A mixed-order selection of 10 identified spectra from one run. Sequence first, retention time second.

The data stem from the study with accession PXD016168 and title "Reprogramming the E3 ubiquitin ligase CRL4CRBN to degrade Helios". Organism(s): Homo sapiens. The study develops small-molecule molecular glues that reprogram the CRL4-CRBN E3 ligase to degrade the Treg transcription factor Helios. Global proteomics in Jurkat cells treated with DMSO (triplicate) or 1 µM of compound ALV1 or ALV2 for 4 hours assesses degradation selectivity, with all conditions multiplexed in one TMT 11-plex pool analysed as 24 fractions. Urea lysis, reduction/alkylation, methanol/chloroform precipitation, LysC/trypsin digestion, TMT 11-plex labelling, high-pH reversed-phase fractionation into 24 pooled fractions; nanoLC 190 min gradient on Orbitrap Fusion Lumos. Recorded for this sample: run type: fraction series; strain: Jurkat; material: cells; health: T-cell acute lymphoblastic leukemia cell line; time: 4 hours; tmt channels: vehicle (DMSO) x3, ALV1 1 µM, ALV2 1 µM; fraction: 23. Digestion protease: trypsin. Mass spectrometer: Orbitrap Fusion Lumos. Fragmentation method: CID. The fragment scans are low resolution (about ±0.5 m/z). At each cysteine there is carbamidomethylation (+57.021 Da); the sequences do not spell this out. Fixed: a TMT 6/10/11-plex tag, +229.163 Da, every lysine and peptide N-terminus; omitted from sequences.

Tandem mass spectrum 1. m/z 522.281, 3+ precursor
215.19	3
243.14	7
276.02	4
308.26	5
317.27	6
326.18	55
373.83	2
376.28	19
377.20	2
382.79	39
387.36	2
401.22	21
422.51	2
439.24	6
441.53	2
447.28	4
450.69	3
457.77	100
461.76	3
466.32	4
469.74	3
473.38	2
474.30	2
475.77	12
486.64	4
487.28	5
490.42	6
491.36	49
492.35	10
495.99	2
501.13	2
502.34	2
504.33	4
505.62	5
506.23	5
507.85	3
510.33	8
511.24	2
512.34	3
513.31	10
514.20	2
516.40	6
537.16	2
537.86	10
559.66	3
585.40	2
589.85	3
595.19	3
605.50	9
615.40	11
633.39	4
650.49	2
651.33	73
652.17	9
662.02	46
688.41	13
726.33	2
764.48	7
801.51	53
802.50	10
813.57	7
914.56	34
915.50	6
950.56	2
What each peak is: 376.28 -> y1 +K, 491.36 -> y2 +D, 651.33 -> y3 +C, 326.18 -> y3++, 764.48 -> y4 +I, 382.79 -> y4++, 439.24 -> y5++ +I, 688.41 -> b4, 801.51 -> b5 +I, 401.22 -> b5++, 914.56 -> b6 +I, 457.77 -> b6++, 537.86 -> b7++ +C, 474.30 -> y2-NH3, 633.39 -> y3-H2O, 377.20 -> y1 13C, 492.35 -> y2 13C, 652.17 -> y3 13C, 802.50 -> b5 13C, 915.50 -> b6 13C
Likeliest peptide: EEAEIICDK (confidence 99%)
Retention time: 62.3 min

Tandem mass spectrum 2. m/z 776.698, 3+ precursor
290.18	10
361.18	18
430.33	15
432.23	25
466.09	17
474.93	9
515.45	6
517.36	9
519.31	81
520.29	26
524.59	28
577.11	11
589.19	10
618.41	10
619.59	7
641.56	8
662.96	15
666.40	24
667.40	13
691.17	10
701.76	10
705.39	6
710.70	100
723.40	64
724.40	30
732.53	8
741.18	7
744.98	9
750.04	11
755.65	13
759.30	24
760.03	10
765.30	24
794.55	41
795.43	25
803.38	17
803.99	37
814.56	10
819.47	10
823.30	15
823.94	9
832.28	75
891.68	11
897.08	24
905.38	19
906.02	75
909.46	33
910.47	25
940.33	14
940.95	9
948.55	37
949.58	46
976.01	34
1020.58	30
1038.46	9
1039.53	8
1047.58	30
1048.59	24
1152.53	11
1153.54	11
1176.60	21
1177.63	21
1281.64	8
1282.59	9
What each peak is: 290.18 -> y2 +DR, 361.18 -> y3 +A, 432.23 -> y4 +A, 519.31 -> y5 +S, 666.40 -> y6 +F, 723.40 -> y7 +G, 909.46 -> y9 +DA, 1038.46 -> y10 +E, 1152.53 -> y11 +N, 577.11 -> y11++, 1281.64 -> y12 +E, 641.56 -> y12++, 691.17 -> y13++ +V, 755.65 -> y14++ +E, 430.33 -> b2 +SL, 517.36 -> b3 +S, 618.41 -> b4 +T, 732.53 -> b6 +GG, 819.47 -> b7 +S, 948.55 -> b8 +E, 1047.58 -> b9 +V, 1176.60 -> b10 +E, 589.19 -> b10++, 710.70 -> b12++ +NE, 803.38 -> b14++ +DA, 832.28 -> b15++ +G, 905.38 -> b16++ +F, 705.39 -> y7-H2O, 794.55 -> y8 or b14-H2O++, 520.29 -> y5 13C, 667.40 -> y6 13C, 724.40 -> y7 13C, 1048.59 -> b9 13C
Likeliest peptide: SLSTGGSEVENEDAGFSAADR (confidence 99%)
Retention time: 58.8 min

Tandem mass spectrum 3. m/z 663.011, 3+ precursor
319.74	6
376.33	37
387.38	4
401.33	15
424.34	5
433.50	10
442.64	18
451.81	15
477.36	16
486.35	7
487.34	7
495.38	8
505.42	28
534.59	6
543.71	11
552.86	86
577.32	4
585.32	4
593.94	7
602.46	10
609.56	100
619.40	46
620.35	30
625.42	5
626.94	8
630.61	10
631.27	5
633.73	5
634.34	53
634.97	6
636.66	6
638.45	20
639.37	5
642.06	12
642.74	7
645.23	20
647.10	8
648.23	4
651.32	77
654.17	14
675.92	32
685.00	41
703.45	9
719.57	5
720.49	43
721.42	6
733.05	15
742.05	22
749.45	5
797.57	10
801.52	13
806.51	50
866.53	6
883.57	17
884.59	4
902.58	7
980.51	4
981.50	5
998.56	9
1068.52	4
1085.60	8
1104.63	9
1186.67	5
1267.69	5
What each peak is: 376.33 -> y1 +K, 505.42 -> y2 +E, 619.40 -> y3 +N, 720.49 -> y4 +T, 883.57 -> y5 +Y, 998.56 -> y6 +D, 1085.60 -> y7 +S, 1186.67 -> y8 +T, 593.94 -> y8++, 424.34 -> b2 +GH, 638.45 -> b4 +TL, 319.74 -> b4++, 801.52 -> b5 +Y, 401.33 -> b5++, 902.58 -> b6 +T, 451.81 -> b6++, 495.38 -> b7++ +S, 1104.63 -> b8 +D, 552.86 -> b8++, 1267.69 -> b9 +Y, 634.34 -> b9++, 685.00 -> b10++ +T, 742.05 -> b11++ +N, 806.51 -> b12++ +E, 602.46 -> y3-NH3, 703.45 -> y4-NH3, 866.53 -> y5-NH3, 980.51 -> y6-H2O, 981.50 -> y6-NH3, 486.35 -> b7-H2O++, 625.42 -> b9-H2O++, 733.05 -> b11-H2O++, 797.57 -> b12-H2O++, 442.64 -> y5++ or b6-H2O++, 543.71 -> y7++ or b8-H2O++, 639.37 -> b4 13C, 721.42 -> y4 13C
Likeliest peptide: GHTLYTSDYTNEK (confidence 99%)
Retention time: 39.1 min

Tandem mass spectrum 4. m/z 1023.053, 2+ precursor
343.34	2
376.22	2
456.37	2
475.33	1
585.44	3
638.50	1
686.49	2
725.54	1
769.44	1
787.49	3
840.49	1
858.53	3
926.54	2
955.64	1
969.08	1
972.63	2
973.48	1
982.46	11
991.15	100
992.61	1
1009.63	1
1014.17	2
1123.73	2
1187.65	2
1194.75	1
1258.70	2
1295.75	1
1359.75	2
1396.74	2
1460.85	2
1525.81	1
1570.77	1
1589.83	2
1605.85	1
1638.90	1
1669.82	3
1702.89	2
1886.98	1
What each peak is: 376.22 -> y1 +K, 638.50 -> y3 +YV, 725.54 -> y4 +S, 926.54 -> y6 +NS, 1187.65 -> y8 +NM(+15.99), 1460.85 -> y11 +TTA, 343.34 -> b1 +L, 456.37 -> b2 +I, 585.44 -> b3 +E, 686.49 -> b4 +T, 787.49 -> b5 +T, 858.53 -> b6 +A, 972.63 -> b7 +N, 1570.77 -> b12, 1669.82 -> b13 +V, 973.48 -> b7 13C
Likeliest peptide: LIETTANM(+15.99)NSSYVK (confidence 99%)
Retention time: 86.6 min

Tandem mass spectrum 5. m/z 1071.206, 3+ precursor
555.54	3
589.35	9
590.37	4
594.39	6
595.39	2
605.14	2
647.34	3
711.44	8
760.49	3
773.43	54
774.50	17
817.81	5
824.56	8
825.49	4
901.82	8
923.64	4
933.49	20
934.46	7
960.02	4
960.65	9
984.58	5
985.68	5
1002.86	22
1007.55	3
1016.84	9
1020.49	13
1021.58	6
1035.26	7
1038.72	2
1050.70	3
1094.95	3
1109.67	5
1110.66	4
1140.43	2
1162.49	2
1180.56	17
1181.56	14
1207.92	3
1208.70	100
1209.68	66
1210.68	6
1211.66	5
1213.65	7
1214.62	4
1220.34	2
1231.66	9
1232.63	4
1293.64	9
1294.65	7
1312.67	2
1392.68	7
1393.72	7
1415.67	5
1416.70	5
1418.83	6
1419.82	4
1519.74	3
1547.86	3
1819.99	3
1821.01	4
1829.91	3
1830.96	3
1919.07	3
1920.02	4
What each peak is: 589.35 -> y5, 773.43 -> y7 +PS, 933.49 -> y8 +C, 1020.49 -> y9 +S, 1180.56 -> y10 +C, 1293.64 -> y11 +L, 1392.68 -> y12 +V, 1002.86 -> y18++, 760.49 -> b5, 923.64 -> b6 +Y, 1038.72 -> b7 +D, 1109.67 -> b8 +A, 1208.70 -> b9 +V, 1418.83 -> b11 +PI, 1819.99 -> b15, 1919.07 -> b16 +V, 960.02 -> b16++, 1016.84 -> b17++ +L, 1220.34 -> b20++ +CSC, 1162.49 -> y10-H2O, 824.56 -> y15-H2O++, 901.82 -> b15-H2O++, 590.37 -> y5 13C, 774.50 -> y7 13C, 934.46 -> y8 13C, 1110.66 -> b8 13C, 1181.56 -> y10 13C, 1209.68 -> b9 13C, 1294.65 -> y11 13C, 1393.72 -> y12 13C, 1419.82 -> b11 13C, 1821.01 -> b15 13C
Likeliest peptide: TTSQLYDAVPIQSSVVLCSCPSPSMVR (confidence 99%)
Retention time: 177.4 min

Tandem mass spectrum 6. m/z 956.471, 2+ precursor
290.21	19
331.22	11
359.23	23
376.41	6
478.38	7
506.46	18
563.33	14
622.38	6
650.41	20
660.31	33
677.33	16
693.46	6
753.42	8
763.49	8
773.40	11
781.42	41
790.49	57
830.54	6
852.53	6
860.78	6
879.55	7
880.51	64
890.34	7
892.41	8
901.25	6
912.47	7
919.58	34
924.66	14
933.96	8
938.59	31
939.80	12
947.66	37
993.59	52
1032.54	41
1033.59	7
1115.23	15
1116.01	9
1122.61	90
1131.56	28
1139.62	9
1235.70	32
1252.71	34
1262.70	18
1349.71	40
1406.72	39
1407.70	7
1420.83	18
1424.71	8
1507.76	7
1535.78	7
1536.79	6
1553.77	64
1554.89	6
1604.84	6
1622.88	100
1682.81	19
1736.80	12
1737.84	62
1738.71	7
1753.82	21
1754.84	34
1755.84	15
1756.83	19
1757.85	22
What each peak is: 290.21 -> y2 +DR, 677.33 -> y6, 790.49 -> y7 +L, 919.58 -> y8 +E, 1032.54 -> y9 +L, 1131.56 -> y10 +V, 1262.70 -> y11 +M, 1349.71 -> y12 +S, 1406.72 -> y13 +G, 1553.77 -> y14 +F, 359.23 -> b1 +E, 506.46 -> b2 +F, 650.41 -> b4 +GS, 781.42 -> b5 +M, 880.51 -> b6 +V, 993.59 -> b7 +L, 1122.61 -> b8 +E, 1235.70 -> b9 +L, 1420.83 -> b11 +NA, 1507.76 -> b12 +S, 1622.88 -> b13 +D, 1737.84 -> b14 +D, 660.31 -> y6-NH3, 773.40 -> y7-NH3, 1535.78 -> y14-H2O, 763.49 -> b5-H2O, 1604.84 -> b13-H2O, 331.22 -> a1, 478.38 -> a2, 622.38 -> a4, 753.42 -> a5, 852.53 -> a6, 563.33 -> y5 or b3, 947.66 -> parent-H2O++, 1033.59 -> y9 13C, 1407.70 -> y13 13C, 1554.89 -> y14 13C, 1738.71 -> b14 13C
Likeliest peptide: EFGSMVLELNASDDR (confidence 99%)
Retention time: 146.5 min

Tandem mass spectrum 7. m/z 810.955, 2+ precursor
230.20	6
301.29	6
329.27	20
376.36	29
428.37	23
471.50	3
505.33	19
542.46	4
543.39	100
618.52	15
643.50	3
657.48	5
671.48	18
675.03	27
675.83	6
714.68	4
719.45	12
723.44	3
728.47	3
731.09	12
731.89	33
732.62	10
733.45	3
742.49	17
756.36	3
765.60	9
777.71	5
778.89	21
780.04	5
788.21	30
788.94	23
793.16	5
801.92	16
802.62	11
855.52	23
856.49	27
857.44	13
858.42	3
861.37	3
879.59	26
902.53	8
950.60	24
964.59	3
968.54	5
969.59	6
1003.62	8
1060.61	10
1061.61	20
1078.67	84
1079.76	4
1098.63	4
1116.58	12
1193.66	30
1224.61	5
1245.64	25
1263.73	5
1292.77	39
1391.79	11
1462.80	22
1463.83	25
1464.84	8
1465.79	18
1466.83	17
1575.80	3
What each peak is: 376.36 -> y1 +K, 505.33 -> y2 +E, 618.52 -> y3 +L, 719.45 -> y4 +T, 879.59 -> y5 +C, 950.60 -> y6 +A, 1078.67 -> y7 +Q, 1193.66 -> y8 +D, 1292.77 -> y9 +V, 329.27 -> b1 +V, 428.37 -> b2 +V, 543.39 -> b3 +D, 671.48 -> b4 +Q, 742.49 -> b5 +A, 902.53 -> b6 +C, 1003.62 -> b7 +T, 1116.58 -> b8 +L, 1245.64 -> b9 +E, 1060.61 -> y7-H2O, 1061.61 -> y7-NH3, 1098.63 -> b8-H2O, 301.29 -> a1, 643.50 -> a4, 801.92 -> parent-H2O++, 1079.76 -> y7 13C
Likeliest peptide: VVDQACTLEK (confidence 99%)
Retention time: 62.0 min

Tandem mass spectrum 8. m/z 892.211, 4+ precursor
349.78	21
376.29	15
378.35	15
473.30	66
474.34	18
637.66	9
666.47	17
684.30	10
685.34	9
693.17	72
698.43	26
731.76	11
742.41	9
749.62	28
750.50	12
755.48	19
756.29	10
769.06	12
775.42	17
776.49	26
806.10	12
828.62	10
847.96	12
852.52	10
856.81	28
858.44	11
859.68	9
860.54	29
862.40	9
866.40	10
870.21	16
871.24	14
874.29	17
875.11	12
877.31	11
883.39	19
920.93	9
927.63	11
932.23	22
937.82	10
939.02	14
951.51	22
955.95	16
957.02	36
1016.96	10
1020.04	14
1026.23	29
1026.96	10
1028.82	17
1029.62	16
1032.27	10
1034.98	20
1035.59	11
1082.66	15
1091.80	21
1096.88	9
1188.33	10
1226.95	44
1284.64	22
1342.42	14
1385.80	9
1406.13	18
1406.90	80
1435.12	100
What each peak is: 376.29 -> y1 +K, 473.30 -> y2 +P, 698.43 -> y4 +PQ, 349.78 -> y4++, 755.48 -> y5 +G, 378.35 -> y5++, 927.63 -> y14++, 955.95 -> y15++ +G, 1034.98 -> y17++ +GT, 1091.80 -> y18++ +I, 693.17 -> b11++, 828.62 -> b14++ +IGT, 1226.95 -> b21++, 1284.64 -> b22++ +D, 1406.13 -> b24++ +DE, 1435.12 -> b25++ +G, 866.40 -> y6-H2O, 852.52 -> b6-H2O, 474.34 -> y2 13C, 756.29 -> y5 13C
Likeliest peptide: NLSVQVSEANLIGTGTSEHWVDDEGPQPK (confidence 99%)
Retention time: 144.7 min

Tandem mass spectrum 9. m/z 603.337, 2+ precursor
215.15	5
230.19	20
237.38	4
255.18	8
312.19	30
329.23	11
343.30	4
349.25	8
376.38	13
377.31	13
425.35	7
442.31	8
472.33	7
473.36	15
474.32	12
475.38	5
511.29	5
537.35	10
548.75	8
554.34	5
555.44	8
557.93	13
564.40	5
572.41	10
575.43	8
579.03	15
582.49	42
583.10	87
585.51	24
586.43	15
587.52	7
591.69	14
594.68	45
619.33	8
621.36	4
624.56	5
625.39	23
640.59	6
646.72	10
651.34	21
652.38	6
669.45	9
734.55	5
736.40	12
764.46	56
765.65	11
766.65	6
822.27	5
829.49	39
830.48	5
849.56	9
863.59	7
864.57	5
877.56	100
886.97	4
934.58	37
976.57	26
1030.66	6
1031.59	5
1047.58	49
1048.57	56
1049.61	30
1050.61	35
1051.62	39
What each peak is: 329.23 -> y3 +GPR, 442.31 -> y4 +I, 555.44 -> y5 +L, 669.45 -> y6 +N, 829.49 -> y7 +C, 377.31 -> b1 +F, 537.35 -> b2 +C, 651.34 -> b3 +N, 764.46 -> b4 +L, 877.56 -> b5 +I, 934.58 -> b6 +G, 1031.59 -> b7 +P, 255.18 -> y2-NH3, 312.19 -> y3-NH3, 425.35 -> y4-NH3, 349.25 -> a1, 849.56 -> a5, 594.68 -> parent-H2O++, 765.65 -> b4 13C, 830.48 -> y7 13C
Likeliest peptide: FCNLIGPR (confidence 99%)
Retention time: 89.8 min

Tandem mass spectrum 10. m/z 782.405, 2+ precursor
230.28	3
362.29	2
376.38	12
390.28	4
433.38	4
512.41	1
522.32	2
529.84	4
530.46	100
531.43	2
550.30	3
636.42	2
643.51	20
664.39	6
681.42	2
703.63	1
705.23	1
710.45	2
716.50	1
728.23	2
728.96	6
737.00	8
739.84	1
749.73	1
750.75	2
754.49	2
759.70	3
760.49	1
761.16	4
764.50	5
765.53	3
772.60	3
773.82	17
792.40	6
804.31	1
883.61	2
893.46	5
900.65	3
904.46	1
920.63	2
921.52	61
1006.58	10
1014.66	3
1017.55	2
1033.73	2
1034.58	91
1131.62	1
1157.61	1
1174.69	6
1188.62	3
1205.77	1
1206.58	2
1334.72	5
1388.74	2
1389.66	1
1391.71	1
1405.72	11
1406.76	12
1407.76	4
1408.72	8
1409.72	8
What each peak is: 376.38 -> y1 +K, 433.38 -> y2 +G, 530.46 -> y3 +P, 643.51 -> y4 +I, 772.60 -> y5 +E, 900.65 -> y6 +Q, 1014.66 -> y7 +N, 1174.69 -> y8 +C, 390.28 -> b1 +C, 550.30 -> b2 +C, 664.39 -> b3 +N, 792.40 -> b4 +Q, 921.52 -> b5 +E, 1034.58 -> b6 +I, 1131.62 -> b7 +P, 1188.62 -> b8 +G, 754.49 -> y5-H2O, 1017.55 -> b6-NH3, 362.29 -> a1, 522.32 -> a2, 764.50 -> a4, 893.46 -> a5, 1006.58 -> a6, 773.82 -> parent-H2O++, 531.43 -> y3 13C
Likeliest peptide: CCNQEIPGK (confidence 99%)
Retention time: 36.1 min